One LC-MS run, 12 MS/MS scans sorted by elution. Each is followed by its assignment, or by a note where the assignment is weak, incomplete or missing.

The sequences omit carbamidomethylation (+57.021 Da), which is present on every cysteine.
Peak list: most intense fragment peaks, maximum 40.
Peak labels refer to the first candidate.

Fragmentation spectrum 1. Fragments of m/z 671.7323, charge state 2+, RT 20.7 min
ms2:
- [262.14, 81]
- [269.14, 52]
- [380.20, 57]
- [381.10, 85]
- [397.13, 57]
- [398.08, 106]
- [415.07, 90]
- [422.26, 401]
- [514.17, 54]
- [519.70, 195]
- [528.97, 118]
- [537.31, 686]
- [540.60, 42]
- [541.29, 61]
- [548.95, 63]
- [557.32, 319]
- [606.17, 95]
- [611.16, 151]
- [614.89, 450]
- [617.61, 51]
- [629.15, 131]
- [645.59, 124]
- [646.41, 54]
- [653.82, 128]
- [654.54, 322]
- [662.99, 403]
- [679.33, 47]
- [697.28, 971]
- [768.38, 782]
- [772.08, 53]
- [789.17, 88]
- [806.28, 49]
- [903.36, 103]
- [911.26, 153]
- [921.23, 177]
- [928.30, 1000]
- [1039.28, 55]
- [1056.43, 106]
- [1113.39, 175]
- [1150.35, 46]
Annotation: 262.14 y2, 422.26 y3, 537.31 y4, 697.28 y5, 768.38 y6, 928.30 y7, 1056.43 y8, 528.97 y8(2+), 1113.39 y9, 557.32 y9(2+), 614.89 y10(2+), 415.07 b4, 806.28 b7, 921.23 b8, 679.33 y5-H2O, 911.26 y7-NH3, 1039.28 y8-NH3, 519.70 y8-H2O(2+), 269.14 b3-H2O, 397.13 b4-H2O, 398.08 b4-NH3, 629.15 b6-NH3, 789.17 b7-NH3, 903.36 b8-H2O, 1150.35 b10-H2O, 662.99 parent-H2O(2+)
First choice: NN(deam)GQCACDCSR (confidence 0.90); alternatively N(deam)NGQCACDCSR (confidence 0.10)
Molecular formula: C46H75N19O22S3 | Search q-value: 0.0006 | Precursor neutral mass: 1341.450 Da

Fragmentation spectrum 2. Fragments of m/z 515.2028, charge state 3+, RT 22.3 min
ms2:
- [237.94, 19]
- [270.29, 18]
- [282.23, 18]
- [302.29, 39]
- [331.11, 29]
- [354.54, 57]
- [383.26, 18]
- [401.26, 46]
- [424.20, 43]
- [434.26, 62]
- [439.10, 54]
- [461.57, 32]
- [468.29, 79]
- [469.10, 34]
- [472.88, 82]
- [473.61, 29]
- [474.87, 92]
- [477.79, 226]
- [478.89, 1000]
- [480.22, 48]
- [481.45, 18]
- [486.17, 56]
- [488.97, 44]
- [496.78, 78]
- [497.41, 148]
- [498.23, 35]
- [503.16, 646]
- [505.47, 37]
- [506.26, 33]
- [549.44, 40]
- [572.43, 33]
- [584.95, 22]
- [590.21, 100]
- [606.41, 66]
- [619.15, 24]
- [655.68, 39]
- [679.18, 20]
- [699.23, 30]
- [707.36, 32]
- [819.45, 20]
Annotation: 549.44 y4, 606.41 y5, 707.36 y6, 354.54 y6(2+), 434.26 y7(2+), 477.79 y8(2+), 584.95 y10(2+), 590.21 b5
First choice: NTCN(deam)VSCTGQNCK (confidence 0.55); alternatively N(deam)TCNVSCTGQNCK (confidence 0.40)
Precursor neutral mass: 1542.587 Da

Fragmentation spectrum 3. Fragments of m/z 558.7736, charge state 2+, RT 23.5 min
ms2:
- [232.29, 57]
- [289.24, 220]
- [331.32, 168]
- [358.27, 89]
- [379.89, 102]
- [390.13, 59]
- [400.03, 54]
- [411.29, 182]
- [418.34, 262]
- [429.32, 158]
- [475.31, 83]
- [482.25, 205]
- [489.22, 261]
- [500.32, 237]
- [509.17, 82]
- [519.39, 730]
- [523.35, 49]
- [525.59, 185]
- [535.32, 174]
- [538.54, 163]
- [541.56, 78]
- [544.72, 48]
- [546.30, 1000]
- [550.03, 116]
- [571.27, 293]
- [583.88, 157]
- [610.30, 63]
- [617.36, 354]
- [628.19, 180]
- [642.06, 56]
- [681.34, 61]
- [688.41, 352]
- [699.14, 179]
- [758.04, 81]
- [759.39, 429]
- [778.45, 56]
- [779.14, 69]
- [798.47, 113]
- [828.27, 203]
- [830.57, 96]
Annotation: 232.29 y2, 289.24 y3, 418.34 y4, 489.22 y5, 546.30 y6, 617.36 y7, 688.41 y8, 759.39 y9, 830.57 y10, 358.27 b5, 429.32 b6, 500.32 b7, 571.27 b8, 628.19 b9, 828.27 b11, 411.29 b6-H2O, 482.25 b7-H2O, 610.30 b9-H2O, 681.34 b10-H2O, 550.03 parent-H2O(2+)
First choice: SGAAAAAAGAEGGR (confidence 0.99)
Molecular formula: C43H73N17O18 | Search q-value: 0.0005 | Precursor neutral mass: 1115.533 Da

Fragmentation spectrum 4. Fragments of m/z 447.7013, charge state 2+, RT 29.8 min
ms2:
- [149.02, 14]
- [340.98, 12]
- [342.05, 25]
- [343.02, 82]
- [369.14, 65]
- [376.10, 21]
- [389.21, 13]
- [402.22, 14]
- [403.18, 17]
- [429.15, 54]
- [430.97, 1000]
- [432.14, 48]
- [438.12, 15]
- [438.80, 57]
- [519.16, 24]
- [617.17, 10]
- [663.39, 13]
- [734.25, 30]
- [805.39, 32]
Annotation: 376.10 y5, 519.16 b6, 734.25 b9, 805.39 b10, 438.80 parent-H2O(2+)
First choice: YGPGSGSGAAA (confidence 0.90)
Molecular formula: C37H55N11O15 | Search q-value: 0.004 | Precursor neutral mass: 893.388 Da

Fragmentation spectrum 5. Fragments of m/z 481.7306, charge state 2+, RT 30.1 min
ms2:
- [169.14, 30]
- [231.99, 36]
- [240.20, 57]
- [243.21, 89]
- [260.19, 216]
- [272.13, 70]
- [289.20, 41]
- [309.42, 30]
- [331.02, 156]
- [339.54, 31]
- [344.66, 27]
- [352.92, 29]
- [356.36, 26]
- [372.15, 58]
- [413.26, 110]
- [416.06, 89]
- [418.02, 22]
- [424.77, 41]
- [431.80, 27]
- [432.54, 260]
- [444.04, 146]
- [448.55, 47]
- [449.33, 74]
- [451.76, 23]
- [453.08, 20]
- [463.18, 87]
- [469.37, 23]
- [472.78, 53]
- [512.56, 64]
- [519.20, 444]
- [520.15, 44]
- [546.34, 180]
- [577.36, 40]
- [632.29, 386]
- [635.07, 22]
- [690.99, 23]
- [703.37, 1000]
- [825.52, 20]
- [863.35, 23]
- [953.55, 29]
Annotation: 272.13 y2, 519.20 y4, 632.29 y5, 703.37 y6, 863.35 y7, 331.02 b3, 444.04 b4, 231.99 a2, 416.06 a4, 260.19 b2 or y4(2+), 472.78 parent-H2O(2+), 520.15 y4 isotope
First choice: VCAISCPR (confidence 0.99)
Molecular formula: C38H67N13O12S2 | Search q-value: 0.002 | Precursor neutral mass: 961.447 Da

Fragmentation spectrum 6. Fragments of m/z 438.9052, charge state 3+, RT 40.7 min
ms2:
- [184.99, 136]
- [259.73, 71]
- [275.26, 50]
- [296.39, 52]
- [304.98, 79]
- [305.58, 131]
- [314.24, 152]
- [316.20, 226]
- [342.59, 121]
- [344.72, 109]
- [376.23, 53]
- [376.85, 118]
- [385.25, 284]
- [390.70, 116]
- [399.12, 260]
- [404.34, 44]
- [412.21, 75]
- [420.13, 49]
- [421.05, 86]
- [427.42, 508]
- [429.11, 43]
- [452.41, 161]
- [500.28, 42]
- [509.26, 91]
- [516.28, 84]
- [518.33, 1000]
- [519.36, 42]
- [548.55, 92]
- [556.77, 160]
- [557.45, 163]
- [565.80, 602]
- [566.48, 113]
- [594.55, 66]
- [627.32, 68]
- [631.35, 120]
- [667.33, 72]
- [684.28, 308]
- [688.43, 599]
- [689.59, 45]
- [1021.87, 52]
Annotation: 275.26 y3, 404.34 y4, 518.33 y5, 259.73 y5(2+), 631.35 y6, 316.20 y6(2+), 688.43 y7, 344.72 y7(2+), 452.41 y9(2+), 509.26 y10(2+), 565.80 y11(2+), 184.99 b2, 412.21 b4, 627.32 b6, 314.24 b6(2+), 684.28 b7, 342.59 b7(2+), 399.12 b8(2+), 556.77 y11-H2O(2+), 667.33 b7-NH3, 519.36 y5 isotope, 689.59 y7 isotope
First choice: ALINSQGINEGAK (confidence 0.99)
Molecular formula: C55H95N17O20 | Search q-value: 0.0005 | Precursor neutral mass: 1313.694 Da

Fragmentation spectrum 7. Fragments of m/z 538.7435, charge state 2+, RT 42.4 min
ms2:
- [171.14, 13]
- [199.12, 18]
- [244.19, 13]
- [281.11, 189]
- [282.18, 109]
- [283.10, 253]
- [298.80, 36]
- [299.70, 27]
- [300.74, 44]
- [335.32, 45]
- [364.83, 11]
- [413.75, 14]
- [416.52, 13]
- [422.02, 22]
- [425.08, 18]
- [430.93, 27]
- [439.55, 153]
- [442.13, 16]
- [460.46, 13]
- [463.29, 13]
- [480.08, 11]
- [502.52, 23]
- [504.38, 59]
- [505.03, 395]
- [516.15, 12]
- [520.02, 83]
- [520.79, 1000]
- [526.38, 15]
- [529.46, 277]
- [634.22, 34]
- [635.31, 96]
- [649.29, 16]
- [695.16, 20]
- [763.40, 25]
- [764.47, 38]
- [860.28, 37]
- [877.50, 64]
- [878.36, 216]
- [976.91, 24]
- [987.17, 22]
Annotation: 335.32 y2, 463.29 y3, 520.02 y4, 635.31 y5, 764.47 y6, 878.36 y7, 439.55 y7(2+), 860.28 y7-H2O, 430.93 y7-H2O(2+)
First choice: VVNEN(deam)GQCR (confidence 0.98)
Molecular formula: C41H69N15O17S | Precursor neutral mass: 1075.472 Da

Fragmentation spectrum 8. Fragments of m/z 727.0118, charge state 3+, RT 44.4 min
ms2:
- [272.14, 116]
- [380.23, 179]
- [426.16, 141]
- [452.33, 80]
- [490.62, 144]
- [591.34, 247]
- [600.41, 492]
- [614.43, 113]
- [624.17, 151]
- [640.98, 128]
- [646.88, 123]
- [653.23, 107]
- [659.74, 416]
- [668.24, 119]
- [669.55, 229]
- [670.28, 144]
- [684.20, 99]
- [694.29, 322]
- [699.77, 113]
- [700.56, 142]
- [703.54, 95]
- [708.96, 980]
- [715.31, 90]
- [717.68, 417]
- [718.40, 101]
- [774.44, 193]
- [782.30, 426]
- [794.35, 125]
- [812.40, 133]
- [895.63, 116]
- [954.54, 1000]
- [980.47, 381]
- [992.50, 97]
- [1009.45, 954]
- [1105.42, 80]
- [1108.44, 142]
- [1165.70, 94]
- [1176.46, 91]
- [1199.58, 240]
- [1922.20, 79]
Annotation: 272.14 y2, 614.43 y5, 774.44 y6, 1199.58 y10, 600.41 y10(2+), 812.40 b9, 980.47 b11, 490.62 b11(2+), 646.88 b14(2+), 703.54 b15(2+), 954.54 b19(2+), 591.34 y10-H2O(2+), 1922.20 y18-H2O, 380.23 b5-H2O, 794.35 b9-H2O, 694.29 b15-H2O(2+), 684.20 b8 or y12(2+)
First choice: PAATGGNDQPAPNTICENVPR (confidence 0.90)
Molecular formula: C89H143N29O33S | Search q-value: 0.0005 | Precursor neutral mass: 2178.014 Da

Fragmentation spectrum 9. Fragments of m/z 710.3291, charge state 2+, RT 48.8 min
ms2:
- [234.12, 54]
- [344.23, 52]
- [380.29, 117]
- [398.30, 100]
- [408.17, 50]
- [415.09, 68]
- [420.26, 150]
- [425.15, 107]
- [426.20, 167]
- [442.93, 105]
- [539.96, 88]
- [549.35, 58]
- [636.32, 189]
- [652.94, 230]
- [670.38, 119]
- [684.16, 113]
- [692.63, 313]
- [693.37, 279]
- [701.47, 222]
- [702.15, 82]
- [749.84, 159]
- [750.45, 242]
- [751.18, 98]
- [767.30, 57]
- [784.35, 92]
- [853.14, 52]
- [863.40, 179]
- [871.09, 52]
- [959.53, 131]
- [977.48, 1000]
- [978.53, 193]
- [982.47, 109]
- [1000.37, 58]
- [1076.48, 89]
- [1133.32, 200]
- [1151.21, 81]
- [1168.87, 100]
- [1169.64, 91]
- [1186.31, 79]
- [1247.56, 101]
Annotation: 234.12 y2, 420.26 y3, 549.35 y4, 636.32 y5, 750.45 y6, 863.40 y7, 977.48 y8, 1076.48 y9, 1247.56 y11, 652.94 y12(2+), 344.23 b4, 670.38 b7, 784.35 b8, 1000.37 b10, 959.53 y8-H2O, 425.15 b5-H2O, 426.20 b5-NH3, 767.30 b8-NH3, 982.47 b10-H2O, 415.09 a5, 701.47 parent-H2O(2+), 978.53 y8 isotope
First choice: N(deam)GNGVNLNSEWSK (confidence 0.80); alternatively NGN(deam)GVNLNSEWSK (confidence 0.20)
Precursor neutral mass: 1418.644 Da

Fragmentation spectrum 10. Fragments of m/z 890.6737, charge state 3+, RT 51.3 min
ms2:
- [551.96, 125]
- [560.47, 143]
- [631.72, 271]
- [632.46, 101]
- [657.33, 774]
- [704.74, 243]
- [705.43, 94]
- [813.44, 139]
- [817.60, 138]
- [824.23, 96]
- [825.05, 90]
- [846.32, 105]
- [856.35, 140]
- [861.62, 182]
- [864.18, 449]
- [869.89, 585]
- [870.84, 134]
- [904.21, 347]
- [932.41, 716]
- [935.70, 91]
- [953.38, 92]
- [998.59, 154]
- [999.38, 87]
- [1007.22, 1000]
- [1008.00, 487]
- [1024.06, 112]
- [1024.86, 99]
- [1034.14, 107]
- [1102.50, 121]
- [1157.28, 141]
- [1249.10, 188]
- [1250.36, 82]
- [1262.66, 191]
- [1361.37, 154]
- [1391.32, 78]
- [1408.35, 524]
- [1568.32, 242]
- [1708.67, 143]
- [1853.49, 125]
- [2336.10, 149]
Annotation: 560.47 y4, 657.33 y5, 817.60 y6, 932.41 y7, 1102.50 y9, 551.96 y9(2+), 1262.66 y10, 631.72 y10(2+), 1361.37 y11, 824.23 y15(2+), 904.21 y16(2+), 953.38 y17(2+), 1157.28 y20(2+), 864.18 b8, 1408.35 b14, 704.74 b14(2+), 1568.32 b15, 813.44 b16(2+), 869.89 b17(2+), 1853.49 b18, 1007.22 b19(2+), 2336.10 b22, 846.32 b8-H2O, 1391.32 b14-NH3, 998.59 b19-H2O(2+)
First choice: N(deam)GGQCSCVCGGGNVCGIDCPPQCR (confidence 0.90); alternatively NGGQ(deam)CSCVCGGGNVCGIDCPPQCR (confidence 0.05)
Molecular formula: C99H160N36O39S6 | Precursor neutral mass: 2668.999 Da

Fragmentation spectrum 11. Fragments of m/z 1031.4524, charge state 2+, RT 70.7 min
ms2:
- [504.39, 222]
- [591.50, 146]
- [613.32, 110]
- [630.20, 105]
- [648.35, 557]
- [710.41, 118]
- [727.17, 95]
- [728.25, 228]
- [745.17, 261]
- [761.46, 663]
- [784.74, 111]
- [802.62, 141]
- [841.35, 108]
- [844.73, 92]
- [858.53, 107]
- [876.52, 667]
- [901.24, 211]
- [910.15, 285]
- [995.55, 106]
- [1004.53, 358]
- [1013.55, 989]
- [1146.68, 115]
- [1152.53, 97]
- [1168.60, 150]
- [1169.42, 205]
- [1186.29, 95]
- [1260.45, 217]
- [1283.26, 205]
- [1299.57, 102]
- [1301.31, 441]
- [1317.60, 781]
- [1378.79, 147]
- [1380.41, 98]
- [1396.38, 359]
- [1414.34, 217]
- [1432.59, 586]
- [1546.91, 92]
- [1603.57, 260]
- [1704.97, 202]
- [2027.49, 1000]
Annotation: 504.39 y6, 591.50 y7, 648.35 y8, 761.46 y9, 876.52 y10, 1146.68 y13, 1260.45 y15, 1317.60 y16, 1432.59 y17, 1546.91 y18, 1603.57 y19, 802.62 y19(2+), 1704.97 y20, 910.15 y21(2+), 630.20 b6, 745.17 b7, 1186.29 b13, 1301.31 b14, 858.53 y10-H2O, 1299.57 y16-H2O, 613.32 b6-NH3, 727.17 b7-H2O, 728.25 b7-NH3, 841.35 b9-H2O, 1168.60 b13-H2O, 1169.42 b13-NH3
First choice: GWNTGNN(deam)GGGNGVDLGSGSGGAR (confidence 0.95)
Molecular formula: C81H124N30O34 | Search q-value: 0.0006 | Precursor neutral mass: 2060.890 Da

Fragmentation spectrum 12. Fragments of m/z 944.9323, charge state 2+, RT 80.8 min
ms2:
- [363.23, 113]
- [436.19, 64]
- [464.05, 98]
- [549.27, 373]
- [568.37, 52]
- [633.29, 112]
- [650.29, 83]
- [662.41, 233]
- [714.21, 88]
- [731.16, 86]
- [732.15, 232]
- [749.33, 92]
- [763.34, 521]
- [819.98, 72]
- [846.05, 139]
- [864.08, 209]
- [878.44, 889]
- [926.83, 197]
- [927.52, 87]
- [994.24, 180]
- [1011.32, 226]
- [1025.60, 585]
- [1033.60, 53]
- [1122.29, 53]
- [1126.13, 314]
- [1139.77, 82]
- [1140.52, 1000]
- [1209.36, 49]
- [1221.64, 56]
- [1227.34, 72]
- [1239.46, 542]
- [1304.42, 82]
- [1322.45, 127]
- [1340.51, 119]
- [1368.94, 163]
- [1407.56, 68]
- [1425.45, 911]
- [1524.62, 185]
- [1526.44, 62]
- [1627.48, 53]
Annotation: 363.23 y3, 549.27 y5, 662.41 y6, 763.34 y7, 878.44 y8, 1025.60 y9, 1140.52 y10, 1239.46 y11, 1425.45 y13, 1524.62 y14, 819.98 y15(2+), 464.05 b4, 650.29 b6, 749.33 b7, 1011.32 b9, 1126.13 b10, 1227.34 b11, 1340.51 b12, 1526.44 b14, 1627.48 b15, 1122.29 y10-H2O, 1221.64 y11-H2O, 1407.56 y13-H2O, 633.29 b6-NH3, 731.16 b7-H2O, 732.15 b7-NH3, 994.24 b9-NH3, 1209.36 b11-H2O, 1322.45 b12-H2O, 436.19 a4
First choice: YSNVGEVDFN(deam)TIGETSR (confidence 0.99)
Molecular formula: C80H121N21O32 | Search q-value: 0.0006 | Precursor neutral mass: 1887.850 Da

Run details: Sample source (organism): Nephila pilipes. Proteomic characterisation of dragline silk from the orb-weaver spider Nephila pilipes. Three silk samples were each analysed in three repeated injections; there are no experimental groups. The sample: material: dragline silk. The protease here was trypsin. Measured on LTQ Orbitrap. Low-resolution MS/MS; allow 0.5 m/z on fragment masses.